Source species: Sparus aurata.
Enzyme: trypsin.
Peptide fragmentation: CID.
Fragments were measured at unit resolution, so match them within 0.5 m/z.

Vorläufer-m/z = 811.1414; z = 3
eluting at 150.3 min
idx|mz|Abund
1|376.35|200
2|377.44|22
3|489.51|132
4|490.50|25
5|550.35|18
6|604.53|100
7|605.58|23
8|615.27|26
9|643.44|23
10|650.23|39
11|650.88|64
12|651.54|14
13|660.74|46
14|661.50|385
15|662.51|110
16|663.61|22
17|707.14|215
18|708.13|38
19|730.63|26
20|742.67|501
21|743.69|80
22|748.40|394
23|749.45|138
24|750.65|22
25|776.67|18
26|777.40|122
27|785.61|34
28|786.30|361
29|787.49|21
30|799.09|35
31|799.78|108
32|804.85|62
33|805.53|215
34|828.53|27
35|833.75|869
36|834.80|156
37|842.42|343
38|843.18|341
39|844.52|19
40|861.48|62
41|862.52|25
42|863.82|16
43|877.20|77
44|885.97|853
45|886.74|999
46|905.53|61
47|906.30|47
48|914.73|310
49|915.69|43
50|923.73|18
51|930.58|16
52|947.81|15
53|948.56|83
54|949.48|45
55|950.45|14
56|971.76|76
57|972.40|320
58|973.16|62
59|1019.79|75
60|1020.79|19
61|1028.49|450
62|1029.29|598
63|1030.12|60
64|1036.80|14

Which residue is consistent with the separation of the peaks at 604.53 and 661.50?
With a residue mass of 57.02, glycine (G) matches the gap of 56.97.

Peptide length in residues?
The peptide is 19 residues long.

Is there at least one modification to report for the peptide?
Yes. Present: a TMT 6/10/11-plex tag on the N-terminus and a TMT 6/10/11-plex tag on K19.

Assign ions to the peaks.
y1	376.35
y2	489.51
y3	604.53
y4	661.50
y5	748.40
y6	861.48
y7	948.56
b11++	707.14
b12++	742.67
b13++	786.30
b14++	842.42
b15++	885.97
b16++	914.73
b17++	972.40
b18++	1028.49
y4-H2O	643.44
b14-H2O++	833.75
b13-H2O++ or b13-NH3++	777.40
p-H2O+++	805.53
y1 isotope	377.44
y2 isotope	490.50
y3 isotope	605.58
y4 isotope	662.51
y5 isotope	749.45
y6 isotope	862.52
y7 isotope	949.48

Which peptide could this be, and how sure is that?
(tmt)-RAVETLSIEALASLSGDLK(tmt) 99%